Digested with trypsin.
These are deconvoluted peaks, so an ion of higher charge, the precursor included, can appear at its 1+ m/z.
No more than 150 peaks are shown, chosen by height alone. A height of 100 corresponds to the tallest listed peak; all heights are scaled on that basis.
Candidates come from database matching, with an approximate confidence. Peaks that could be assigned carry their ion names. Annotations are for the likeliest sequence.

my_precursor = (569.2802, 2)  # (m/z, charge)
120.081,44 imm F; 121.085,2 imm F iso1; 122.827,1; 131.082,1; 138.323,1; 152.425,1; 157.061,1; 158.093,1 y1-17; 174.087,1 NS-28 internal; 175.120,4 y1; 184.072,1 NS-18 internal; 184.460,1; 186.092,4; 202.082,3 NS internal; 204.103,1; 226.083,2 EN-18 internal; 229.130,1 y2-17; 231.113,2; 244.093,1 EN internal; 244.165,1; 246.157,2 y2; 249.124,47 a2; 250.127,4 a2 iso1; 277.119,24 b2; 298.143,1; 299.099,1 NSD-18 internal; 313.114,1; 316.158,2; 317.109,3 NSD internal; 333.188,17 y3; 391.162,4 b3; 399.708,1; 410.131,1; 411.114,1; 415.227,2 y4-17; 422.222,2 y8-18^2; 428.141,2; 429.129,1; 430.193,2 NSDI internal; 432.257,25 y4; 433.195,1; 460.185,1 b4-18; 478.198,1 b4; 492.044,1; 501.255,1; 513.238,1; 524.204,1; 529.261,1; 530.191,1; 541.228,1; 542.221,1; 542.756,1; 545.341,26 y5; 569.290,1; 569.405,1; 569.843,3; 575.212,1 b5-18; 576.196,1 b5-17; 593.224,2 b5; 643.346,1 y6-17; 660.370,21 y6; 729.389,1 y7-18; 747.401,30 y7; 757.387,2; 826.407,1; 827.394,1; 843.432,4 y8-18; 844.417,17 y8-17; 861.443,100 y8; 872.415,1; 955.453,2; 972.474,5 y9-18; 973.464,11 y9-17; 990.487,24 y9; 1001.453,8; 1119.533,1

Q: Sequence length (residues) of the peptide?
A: It contains 10 residues.

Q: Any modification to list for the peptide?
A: The answer is no.

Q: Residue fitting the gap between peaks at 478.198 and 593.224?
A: Taking the difference yields 115.026, in agreement with aspartate (D), residue mass 115.027.

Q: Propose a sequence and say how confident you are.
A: FENSDIVSAR
Match confidence: firm

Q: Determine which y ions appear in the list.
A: y1, y2, y3, y4, y5, y6, y7, y8 and y9.